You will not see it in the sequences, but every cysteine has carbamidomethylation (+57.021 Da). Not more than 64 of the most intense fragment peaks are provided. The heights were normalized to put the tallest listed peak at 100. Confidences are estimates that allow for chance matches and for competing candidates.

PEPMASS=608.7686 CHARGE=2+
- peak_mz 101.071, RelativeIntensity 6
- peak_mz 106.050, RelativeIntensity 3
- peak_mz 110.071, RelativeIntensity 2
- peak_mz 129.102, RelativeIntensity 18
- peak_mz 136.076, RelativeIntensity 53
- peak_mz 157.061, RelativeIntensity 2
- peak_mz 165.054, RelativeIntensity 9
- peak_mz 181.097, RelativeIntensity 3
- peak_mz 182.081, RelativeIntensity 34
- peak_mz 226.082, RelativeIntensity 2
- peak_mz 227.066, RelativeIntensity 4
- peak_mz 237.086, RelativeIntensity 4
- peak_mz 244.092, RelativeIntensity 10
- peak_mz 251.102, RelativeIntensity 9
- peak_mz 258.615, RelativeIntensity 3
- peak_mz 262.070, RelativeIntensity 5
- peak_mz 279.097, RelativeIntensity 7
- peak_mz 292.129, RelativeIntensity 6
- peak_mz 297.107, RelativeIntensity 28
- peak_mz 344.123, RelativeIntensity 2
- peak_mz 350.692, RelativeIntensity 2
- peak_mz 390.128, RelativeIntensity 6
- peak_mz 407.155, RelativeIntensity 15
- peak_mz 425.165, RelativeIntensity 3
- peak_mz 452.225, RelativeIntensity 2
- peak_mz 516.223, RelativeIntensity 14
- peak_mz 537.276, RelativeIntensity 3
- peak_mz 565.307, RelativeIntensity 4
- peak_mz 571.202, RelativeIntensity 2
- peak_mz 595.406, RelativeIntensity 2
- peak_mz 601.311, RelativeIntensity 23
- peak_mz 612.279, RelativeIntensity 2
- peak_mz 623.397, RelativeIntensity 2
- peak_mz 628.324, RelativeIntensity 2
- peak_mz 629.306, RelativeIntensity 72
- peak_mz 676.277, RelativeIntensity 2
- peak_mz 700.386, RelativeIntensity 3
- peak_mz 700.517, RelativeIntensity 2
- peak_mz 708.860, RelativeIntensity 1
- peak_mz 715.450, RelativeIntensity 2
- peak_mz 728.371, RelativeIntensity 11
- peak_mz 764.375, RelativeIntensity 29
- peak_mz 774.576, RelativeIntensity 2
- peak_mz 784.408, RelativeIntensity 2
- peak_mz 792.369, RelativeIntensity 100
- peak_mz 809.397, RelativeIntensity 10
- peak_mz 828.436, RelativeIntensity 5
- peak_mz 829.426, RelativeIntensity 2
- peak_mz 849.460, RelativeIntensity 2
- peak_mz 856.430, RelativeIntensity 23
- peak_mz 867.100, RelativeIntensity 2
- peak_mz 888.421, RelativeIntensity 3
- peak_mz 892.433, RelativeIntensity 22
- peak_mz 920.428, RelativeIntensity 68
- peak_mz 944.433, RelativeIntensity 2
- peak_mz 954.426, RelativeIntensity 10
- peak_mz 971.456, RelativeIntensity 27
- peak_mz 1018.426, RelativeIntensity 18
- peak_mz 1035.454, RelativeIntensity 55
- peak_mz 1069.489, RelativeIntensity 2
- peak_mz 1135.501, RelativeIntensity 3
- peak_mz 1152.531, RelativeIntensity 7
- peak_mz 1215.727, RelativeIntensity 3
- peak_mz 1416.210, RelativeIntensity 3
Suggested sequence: M[Oxidation]PRDIYQDY (very strong, 99%)
Elemental formula: C53H77N13O18S
Theoretical neutral mass: 1215.5230 Da
Precursor error: -0.3 ppm
Share of listed intensity explained: 83%
Backbone bonds with an ion: 6 of 8
Protein: NF-kappa-B-repressing factor (NKRF, O15226)
Order not fixed by the main ion series: P2-D4
Ion assignments: 101.07 = imm(Q); 136.08 = imm(Y); 181.10 = b2-CH4SO; 182.08 = y1; 244.09 = internal-QD; 258.62 = b4++; 279.10 = y2-H2O; 292.13 = internal-YQ; 297.11 = y2; 407.16 = y3-H2O; 425.17 = y3; 452.23 = b4-CH4SO; 516.22 = b4; 565.31 = b5-CH4SO; 571.20 = y4-NH3; 601.31 = a5; 612.28 = b5-NH3; 629.31 = b5; 728.37 = b6-CH4SO; 764.38 = a6; 792.37 = b6; 856.43 = b7-CH4SO; 892.43 = a7; 920.43 = b7; 954.43 = y7-H2O; 971.46 = b8-CH4SO; 1018.43 = b8-NH3; 1035.45 = b8; 1069.49 = y8

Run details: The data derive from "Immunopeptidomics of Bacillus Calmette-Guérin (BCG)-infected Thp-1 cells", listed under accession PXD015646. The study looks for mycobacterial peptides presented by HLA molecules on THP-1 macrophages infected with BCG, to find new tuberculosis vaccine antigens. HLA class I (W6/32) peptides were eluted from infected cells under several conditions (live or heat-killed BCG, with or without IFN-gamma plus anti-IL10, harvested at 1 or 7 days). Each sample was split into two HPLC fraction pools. Sample details: organism: Homo sapiens infected with Mycobacterium bovis BCG; strain: THP-1; material: macrophage-like cells (PMA-differentiated); treatment: infection with BCG-GFP; extract: HLA class I-bound peptides (W6/32 immunoprecipitation); fraction: pooled odd HPLC fractions. Enzyme field: none; sample not digested. Instrument used: Orbitrap Fusion Lumos.